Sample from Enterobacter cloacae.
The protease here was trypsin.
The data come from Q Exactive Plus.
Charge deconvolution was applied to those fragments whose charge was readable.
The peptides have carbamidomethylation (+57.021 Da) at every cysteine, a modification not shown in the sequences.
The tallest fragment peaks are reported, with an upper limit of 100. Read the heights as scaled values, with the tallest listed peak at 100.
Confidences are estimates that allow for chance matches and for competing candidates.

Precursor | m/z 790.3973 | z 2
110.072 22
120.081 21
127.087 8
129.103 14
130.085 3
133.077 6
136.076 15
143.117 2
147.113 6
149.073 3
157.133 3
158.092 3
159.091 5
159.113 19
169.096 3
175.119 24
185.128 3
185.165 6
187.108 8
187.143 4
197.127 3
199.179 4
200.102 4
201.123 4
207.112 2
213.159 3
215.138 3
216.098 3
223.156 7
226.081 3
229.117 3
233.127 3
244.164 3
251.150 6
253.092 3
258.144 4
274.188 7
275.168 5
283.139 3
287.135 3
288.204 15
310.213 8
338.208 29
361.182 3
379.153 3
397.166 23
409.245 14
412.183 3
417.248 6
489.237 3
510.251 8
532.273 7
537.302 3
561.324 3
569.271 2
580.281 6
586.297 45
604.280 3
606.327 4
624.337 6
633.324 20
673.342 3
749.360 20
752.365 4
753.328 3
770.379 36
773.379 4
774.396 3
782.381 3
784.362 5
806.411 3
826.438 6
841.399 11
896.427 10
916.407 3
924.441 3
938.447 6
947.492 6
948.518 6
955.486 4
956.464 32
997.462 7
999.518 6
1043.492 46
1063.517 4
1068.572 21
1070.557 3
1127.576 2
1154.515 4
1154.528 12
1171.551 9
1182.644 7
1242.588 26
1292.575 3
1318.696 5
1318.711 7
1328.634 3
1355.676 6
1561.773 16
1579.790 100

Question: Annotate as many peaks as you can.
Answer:
| m/z | ion |
|---|---|
| 175.12 | y1 +R |
| 288.20 | y2 +I |
| 417.25 | y3 +E |
| 532.27 | y4 +D |
| 633.32 | y5 +T |
| 770.38 | y6 +H |
| 956.46 | y7 +W |
| 1043.49 | y8 +S |
| 1171.55 | y9 +Q |
| 1242.59 | y10 +A |
| 1355.68 | y11 +I |
| 338.21 | b3 +[Gln->pyro-Glu]-QLI |
| 409.25 | b4 +A |
| 537.30 | b5 +Q |
| 624.34 | b6 +S |
| 158.09 | y1-17 |
| 752.37 | y6-18 |
| 938.45 | y7-18 |
| 1154.53 | y9-17 |
| 207.11 | b2-18 |
| 606.33 | b6-18 |
| 197.13 | a2 |
| 310.21 | a3 |
| 1579.79 | p |
| 287.14 | internal AQS |
| 110.07 | Imm-H |
| 159.09 | Imm-W |

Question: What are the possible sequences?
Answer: [Gln->pyro-Glu]-QLIAQSWHTDEIR [high]